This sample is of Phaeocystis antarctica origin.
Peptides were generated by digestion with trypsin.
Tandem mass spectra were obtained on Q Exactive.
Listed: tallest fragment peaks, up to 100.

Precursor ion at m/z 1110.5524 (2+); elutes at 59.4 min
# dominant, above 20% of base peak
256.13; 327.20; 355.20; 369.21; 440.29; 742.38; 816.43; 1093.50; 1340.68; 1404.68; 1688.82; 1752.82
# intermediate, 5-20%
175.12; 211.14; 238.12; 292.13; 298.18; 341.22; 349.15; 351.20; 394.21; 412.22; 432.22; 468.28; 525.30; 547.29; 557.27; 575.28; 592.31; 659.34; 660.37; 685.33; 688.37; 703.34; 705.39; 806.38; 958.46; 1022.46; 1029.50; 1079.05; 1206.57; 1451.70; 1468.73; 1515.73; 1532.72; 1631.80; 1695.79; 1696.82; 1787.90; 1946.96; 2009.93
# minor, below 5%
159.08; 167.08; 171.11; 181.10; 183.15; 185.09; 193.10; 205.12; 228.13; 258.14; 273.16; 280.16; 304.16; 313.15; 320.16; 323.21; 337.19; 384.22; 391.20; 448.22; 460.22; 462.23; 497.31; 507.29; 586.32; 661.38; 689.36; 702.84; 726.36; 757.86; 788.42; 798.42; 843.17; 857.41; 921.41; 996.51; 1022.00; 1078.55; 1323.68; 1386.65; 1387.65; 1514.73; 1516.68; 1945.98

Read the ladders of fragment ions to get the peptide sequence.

Neutral precursor mass: 2219.090 Da, from m/z 1110.5524 at charge 2+.

Reading from the C-terminal end, the y series starts at water plus a proton (19.018):
y1 175.12: +156.10 = R
y2 304.16: +129.04 = E
y3 432.22: +128.06 = Q
y ion 659.34: +227.12 = perhaps A + R, or L/I + N, or Q + V (order unknown)
y ion 806.38: +147.04 = M(+15.99)
y ion 921.41: +115.03 = D
y ion 1022.46: +101.05 = T
y ion 1093.50: +71.04 = A
y ion 1206.57: +113.07 = L/I
y ion 1404.68: +198.11 = perhaps P + T (order unknown)
y ion 1532.72: +128.04 = Q
y ion 1695.79: +163.07 = Y
y ion 1752.82: +57.03 = G
Last y ion to MH+: 467.28 = a gap that this step does not resolve

Here is the b series, read from the N-terminus and starting from a proton (1.007):
b2 211.14: +210.13 = perhaps L/I + P (order unknown)
b3 298.18: +87.04 = S
b4 369.21: +71.03 = A
b5 468.28: +99.07 = V
b6 525.30: +57.02 = G
b7 688.37: +163.07 = Y
b8 816.43: +128.06 = Q

Result: <210.13>SAVGYQ<198.11>LATDM[+15.9949]<227.12>QER, incomplete where a mass is shown. Any L could be I.

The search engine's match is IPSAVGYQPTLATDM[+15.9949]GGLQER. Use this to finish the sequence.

- IP: calculated 210.137, observed 210.13
- PT: calculated 198.100, observed 198.11
- GGL: calculated 227.127, observed 227.12
Total: 2219.089 Da calculated, 2219.090 Da from the precursor.

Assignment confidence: 99%
Peak assignments:
1404.68: y13
1340.68: y13-64
355.20: int. PSAV
256.13: int. PSA
1688.82: y16-64
816.43: b8
1752.82: y16
440.29: a5
369.21: b4
742.38: y7-64
1093.50: y10
1532.72: y14
238.12: int. PSA-18
468.28: b5
575.28: int. PSAVGY
806.38: y7
660.37: a7
1022.46: y9
341.22: a4
349.15: int. GYQ
688.37: b7
1029.50: y10-64
1515.73: y14-17
211.14: b2
351.20: b4-18
1631.80: y15-64
412.22: int. PSAVG
659.34: y6
298.18: b3
958.46: y9-64
1206.57: y11
175.12: y1
1695.79: y15
432.22: y3
1787.90: y17-64
2009.93: y19
525.30: b6
702.84: y13^2+
1387.65: y13-17
921.41: y8
183.15: a2
304.16: y2
757.86: y14-18^2+
448.22: int. VGYQ
1386.65: y13-18
1514.73: y14-18
1078.55: parent-64^2+
497.31: a6
857.41: y8-64
798.42: b8-18
507.29: b6-18
996.51: b10-18
280.16: b3-18
228.13: int. AVG
391.20: int. AVGY
320.16: int. VGY
258.14: int. SAV